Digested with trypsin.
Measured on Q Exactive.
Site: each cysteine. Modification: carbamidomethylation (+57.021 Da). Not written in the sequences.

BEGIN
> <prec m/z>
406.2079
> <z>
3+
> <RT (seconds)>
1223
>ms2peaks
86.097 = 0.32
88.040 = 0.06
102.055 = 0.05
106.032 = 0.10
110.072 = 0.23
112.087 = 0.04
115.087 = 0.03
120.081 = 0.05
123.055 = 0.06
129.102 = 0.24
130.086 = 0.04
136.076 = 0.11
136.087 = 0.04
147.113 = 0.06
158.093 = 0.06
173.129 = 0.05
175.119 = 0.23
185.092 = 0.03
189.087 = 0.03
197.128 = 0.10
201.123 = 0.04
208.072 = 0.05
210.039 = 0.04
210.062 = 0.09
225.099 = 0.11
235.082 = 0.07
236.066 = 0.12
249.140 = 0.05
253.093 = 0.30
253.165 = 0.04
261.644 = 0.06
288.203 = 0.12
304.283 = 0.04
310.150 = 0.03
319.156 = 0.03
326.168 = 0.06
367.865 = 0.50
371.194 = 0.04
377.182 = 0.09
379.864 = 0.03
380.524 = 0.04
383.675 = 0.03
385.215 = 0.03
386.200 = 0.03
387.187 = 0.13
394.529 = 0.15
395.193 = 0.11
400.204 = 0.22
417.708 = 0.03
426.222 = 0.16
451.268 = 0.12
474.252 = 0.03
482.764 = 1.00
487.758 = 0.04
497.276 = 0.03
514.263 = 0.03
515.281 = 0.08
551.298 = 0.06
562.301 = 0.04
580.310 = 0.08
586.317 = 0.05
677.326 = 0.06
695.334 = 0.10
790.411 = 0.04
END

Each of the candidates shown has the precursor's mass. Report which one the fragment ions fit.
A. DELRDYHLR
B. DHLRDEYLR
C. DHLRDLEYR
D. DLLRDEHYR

B: DHLRDEYLR.

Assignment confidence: 99%
Assignments: 86.097 -> immonium L/I | 88.040 -> a1 | 102.055 -> immonium E | 110.072 -> immonium H | 112.087 -> immonium R-NH3 | 136.076 -> immonium Y | 158.093 -> y1-NH3 | 175.119 -> y1 | 225.099 -> a2 | 235.082 -> b2-H2O | 253.093 -> b2 | 261.644 -> b4²⁺ | 288.203 -> y2 | 310.150 -> b5-H2O²⁺ | 319.156 -> b5²⁺ | 367.865 -> y8³⁺ | 383.675 -> b6²⁺ | 400.204 -> precursor-H2O³⁺ | 417.708 -> y6-NH3²⁺ | 426.222 -> y6²⁺ | 451.268 -> y3 | 474.252 -> y7-NH3²⁺ | 482.764 -> y7²⁺ | 514.263 -> internal LRDE | 551.298 -> y8²⁺ | 562.301 -> y4-H2O | 580.310 -> y4 | 677.326 -> y5-H2O | 695.334 -> y5